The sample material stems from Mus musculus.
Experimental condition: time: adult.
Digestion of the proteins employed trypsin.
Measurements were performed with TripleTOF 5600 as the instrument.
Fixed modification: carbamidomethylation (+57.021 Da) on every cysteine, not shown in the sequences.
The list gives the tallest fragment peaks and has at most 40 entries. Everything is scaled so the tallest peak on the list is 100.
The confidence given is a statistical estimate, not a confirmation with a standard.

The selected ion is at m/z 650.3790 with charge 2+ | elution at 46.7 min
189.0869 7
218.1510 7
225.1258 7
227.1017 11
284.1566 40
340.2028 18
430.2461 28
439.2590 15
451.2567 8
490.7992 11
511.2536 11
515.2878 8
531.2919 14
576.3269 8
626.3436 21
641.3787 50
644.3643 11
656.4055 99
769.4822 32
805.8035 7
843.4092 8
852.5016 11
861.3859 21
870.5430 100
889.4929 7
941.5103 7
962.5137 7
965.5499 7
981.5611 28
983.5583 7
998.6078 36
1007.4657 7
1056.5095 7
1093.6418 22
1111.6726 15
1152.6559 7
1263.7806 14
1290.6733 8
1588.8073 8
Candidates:
1. STLQTLPEIVAK | 99%
Formula: C58H102N14O19 | Calculated mass: 1298.7446 Da | Matched intensity: 69% | Backbone bonds with an ion: 7 of 11 | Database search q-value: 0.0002 | Protein match: Mitochondrial proton/calcium exchanger protein (Letm1, Q9Z2I0) | Location: 434-445 | Measured neutral mass: 1298.743 Da | Order taken from the database: S1-T2, P7-I9, A11-K12
Peak identities:
- y8, 870.54
- y6, 656.41
- parent-18^2+, 641.38
- b3-18, 284.16
- y9, 998.61
- y7, 769.48
- y9-17, 981.56
- y10-18, 1093.64
- b6-18, 626.34
- y10, 1111.67
- PEIV internal, 439.26
- y9-18^2+, 490.80
- b6, 644.36
- PE internal, 227.10
- b2, 189.09
- y2, 218.15
- b9, 983.56